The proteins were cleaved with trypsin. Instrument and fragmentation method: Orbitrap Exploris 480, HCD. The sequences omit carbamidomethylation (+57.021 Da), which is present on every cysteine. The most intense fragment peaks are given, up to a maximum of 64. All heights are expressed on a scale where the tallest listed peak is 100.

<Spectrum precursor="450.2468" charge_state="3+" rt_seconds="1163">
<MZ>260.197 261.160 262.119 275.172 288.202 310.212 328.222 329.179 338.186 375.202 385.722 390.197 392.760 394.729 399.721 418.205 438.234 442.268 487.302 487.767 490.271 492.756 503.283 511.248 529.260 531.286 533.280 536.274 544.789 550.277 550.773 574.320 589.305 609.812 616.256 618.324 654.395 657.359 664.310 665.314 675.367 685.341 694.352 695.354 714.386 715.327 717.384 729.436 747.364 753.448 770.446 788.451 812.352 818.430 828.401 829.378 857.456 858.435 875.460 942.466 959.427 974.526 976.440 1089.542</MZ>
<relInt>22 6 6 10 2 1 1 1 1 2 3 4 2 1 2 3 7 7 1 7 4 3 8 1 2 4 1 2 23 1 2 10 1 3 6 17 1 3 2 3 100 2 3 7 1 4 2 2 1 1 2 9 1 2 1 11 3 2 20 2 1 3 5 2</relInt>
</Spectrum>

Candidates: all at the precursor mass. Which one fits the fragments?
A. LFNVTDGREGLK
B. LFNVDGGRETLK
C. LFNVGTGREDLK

The answer is C, LFNVGTGREDLK.

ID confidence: 99%
Fragment annotation:
260.197 y2
261.160 b2
375.202 b3
438.234 y8²⁺
487.767 y9²⁺
531.286 b5
544.789 y10²⁺
609.812 y11-NH3²⁺
618.324 y11²⁺
717.384 y6
818.430 y7
857.456 y8-H2O
858.435 y8-NH3
875.460 y8
974.526 y9
1089.542 b10